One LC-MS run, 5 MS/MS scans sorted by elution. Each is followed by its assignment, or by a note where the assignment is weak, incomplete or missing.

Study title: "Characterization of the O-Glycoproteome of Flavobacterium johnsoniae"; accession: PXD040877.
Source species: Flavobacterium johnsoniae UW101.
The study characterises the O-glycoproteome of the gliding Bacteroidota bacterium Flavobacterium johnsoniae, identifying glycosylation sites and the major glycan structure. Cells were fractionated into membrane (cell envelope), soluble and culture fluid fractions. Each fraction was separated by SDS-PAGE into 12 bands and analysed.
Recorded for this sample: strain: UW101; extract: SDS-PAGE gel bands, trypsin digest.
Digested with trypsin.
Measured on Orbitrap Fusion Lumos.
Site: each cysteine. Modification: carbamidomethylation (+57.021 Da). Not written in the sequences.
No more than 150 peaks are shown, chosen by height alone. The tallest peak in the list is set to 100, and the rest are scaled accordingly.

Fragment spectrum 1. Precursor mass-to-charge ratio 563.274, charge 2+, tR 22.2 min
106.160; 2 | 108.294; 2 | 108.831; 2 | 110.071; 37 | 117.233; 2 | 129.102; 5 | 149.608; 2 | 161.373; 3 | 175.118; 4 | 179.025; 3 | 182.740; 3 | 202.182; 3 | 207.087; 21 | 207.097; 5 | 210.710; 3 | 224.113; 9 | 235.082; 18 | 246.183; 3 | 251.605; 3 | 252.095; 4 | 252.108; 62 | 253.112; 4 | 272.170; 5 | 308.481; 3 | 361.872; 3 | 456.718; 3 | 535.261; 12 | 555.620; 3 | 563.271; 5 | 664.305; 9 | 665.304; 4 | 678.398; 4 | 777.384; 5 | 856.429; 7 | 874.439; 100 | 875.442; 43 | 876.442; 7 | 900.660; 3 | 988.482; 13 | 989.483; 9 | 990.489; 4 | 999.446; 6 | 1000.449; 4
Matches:
* HNPIEGTW[Oxidation]R (0.70)
Labelled peaks: y7 = 874.439, b2 = 252.108, y7 iso1 = 875.442, H immonium = 110.071, b2-17 = 235.082, y8 = 988.482, y4 = 535.261, y8 iso1 = 989.483, a2 = 224.113, y5 = 664.305, y7 iso2 = 876.442, y7-18 = 856.429, y6 = 777.384, prec^2+ = 563.271, y5 iso1 = 665.304, b2 iso1 = 253.112, y8 iso2 = 990.489, y1 = 175.118

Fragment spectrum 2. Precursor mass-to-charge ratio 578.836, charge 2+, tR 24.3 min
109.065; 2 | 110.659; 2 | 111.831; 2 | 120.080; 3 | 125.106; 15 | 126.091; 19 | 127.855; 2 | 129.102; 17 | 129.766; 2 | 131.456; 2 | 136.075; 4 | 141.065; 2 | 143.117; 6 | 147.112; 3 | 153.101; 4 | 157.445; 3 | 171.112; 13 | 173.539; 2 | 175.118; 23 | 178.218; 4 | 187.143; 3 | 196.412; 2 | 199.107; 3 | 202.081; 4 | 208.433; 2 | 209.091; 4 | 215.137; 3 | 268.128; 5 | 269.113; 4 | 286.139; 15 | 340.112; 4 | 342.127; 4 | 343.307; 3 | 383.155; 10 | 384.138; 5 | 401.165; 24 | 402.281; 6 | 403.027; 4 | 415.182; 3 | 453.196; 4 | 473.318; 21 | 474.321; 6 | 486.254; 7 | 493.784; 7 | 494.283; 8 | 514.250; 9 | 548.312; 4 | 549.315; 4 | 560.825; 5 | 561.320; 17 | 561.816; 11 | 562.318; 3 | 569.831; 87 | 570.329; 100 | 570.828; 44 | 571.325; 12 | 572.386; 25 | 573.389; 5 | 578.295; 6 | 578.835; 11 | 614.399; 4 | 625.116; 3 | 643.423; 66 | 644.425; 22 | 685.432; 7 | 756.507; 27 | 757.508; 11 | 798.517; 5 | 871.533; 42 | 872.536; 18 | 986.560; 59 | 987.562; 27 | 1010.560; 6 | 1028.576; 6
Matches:
* [Acetyl]-KDDIAVAVKR (0.90)
Chemical formula: C50H89N15O16
Labelled peaks: prec-18^2+ iso1 = 570.329, prec-18^2+ = 569.831, y6 = 643.423, y9 = 986.560, prec-18^2+ iso2 = 570.828, y8 = 871.533, y7 = 756.507, y9 iso1 = 987.562, y5 = 572.386, b3 = 401.165, y1 = 175.118, y6 iso1 = 644.425, y4 = 473.318, y8 iso1 = 872.536, b2 = 286.139, b1 = 171.112, prec-18^2+ iso3 = 571.325, y7 iso1 = 757.508, prec^2+ = 578.835, b3-18 = 383.155, b4 = 514.250, a4 = 486.254, y9^2+ = 493.784, y4 iso1 = 474.321, a1 = 143.117, y3 = 402.281, y5 iso1 = 573.389, b2-18 = 268.128, b3-17 = 384.138, b2-17 = 269.113, int(DDIA) = 415.182

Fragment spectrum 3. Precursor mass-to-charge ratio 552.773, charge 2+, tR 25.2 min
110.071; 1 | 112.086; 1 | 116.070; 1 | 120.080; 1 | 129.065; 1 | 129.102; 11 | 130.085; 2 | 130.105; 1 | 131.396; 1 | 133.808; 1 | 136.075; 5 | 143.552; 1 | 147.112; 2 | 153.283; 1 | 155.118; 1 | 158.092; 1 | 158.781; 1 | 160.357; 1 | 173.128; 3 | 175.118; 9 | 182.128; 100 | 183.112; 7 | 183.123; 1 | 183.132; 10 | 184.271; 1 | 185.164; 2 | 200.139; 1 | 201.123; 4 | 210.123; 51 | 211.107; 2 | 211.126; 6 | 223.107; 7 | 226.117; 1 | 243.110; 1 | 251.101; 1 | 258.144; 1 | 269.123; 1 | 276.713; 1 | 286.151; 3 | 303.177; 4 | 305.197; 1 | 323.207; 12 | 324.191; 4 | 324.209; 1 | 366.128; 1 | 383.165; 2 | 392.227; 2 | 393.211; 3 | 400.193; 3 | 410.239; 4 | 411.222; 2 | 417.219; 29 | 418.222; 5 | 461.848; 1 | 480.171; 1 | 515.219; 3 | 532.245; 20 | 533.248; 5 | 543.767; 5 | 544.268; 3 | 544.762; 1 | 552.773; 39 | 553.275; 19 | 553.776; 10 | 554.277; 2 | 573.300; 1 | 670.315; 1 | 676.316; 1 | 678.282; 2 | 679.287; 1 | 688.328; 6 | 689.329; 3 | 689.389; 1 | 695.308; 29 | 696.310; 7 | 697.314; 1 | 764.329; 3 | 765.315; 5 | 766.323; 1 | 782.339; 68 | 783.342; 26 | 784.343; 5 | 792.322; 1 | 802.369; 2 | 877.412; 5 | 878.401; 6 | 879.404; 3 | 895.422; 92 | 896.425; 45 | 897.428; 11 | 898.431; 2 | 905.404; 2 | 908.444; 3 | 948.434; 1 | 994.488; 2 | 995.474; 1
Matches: no peptide assigned

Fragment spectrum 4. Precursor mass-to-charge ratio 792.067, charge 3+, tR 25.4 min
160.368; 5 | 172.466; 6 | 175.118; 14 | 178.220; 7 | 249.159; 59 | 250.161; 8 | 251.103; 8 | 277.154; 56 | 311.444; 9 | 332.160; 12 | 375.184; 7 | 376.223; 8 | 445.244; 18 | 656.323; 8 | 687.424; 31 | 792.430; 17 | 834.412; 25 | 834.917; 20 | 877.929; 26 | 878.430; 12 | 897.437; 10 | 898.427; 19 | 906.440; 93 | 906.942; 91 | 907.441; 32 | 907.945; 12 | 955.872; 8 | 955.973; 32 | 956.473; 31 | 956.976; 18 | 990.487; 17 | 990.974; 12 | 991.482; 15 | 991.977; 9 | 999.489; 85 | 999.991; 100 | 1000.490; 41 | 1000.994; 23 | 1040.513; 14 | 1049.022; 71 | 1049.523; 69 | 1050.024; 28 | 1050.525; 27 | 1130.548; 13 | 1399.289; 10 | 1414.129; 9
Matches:
* IYVSVGSGSNNAEHGVDKEVRR via the M+1 peak (0.90)
Chemical formula: C99H161N33O35
Labelled peaks: y19^2+ iso1 = 999.991, y17^2+ = 906.440, y17^2+ iso1 = 906.942, y19^2+ = 999.489, y20^2+ = 1049.022, y20^2+ iso1 = 1049.523, a2 = 249.159, b2 = 277.154, y19^2+ iso2 = 1000.490, y18^2+ = 955.973, y17^2+ iso2 = 907.441, y5 = 687.424, y18^2+ iso1 = 956.473, y20^2+ iso2 = 1050.024, y20^2+ iso3 = 1050.525, y16^2+ = 877.929, y15^2+ = 834.412, y19^2+ iso3 = 1000.994, y15^2+ iso1 = 834.917, b4-18 = 445.244, y18^2+ iso2 = 956.976, y19-18^2+ = 990.487, y19-17^2+ iso1 = 991.482, y1 = 175.118, y20-17^2+ = 1040.513, y21^2+ = 1130.548, y16^2+ iso1 = 878.430, y17^2+ iso3 = 907.945, y19-17^2+ = 990.974, y17-18^2+ = 897.437, y19-17^2+ iso2 = 991.977, a2 iso1 = 250.161, b3 = 376.223

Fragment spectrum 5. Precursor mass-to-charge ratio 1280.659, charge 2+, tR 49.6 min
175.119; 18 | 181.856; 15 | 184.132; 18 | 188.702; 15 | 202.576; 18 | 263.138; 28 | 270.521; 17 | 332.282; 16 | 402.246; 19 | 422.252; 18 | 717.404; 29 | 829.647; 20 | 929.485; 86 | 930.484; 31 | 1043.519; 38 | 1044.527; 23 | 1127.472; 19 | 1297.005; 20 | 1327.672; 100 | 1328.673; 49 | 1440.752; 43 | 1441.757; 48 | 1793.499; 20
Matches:
* YVINTSTNNIIGNINPDW[Oxidation]IGGIR (0.40)
Labelled peaks: y12 = 1327.672, y8 = 929.485, y12 iso1 = 1328.673, y13 iso1 = 1441.757, y13 = 1440.752, y9 = 1043.519, y8 iso1 = 930.484, y6 = 717.404, b2 = 263.138, y9 iso1 = 1044.527, y4 = 402.246, y1 = 175.119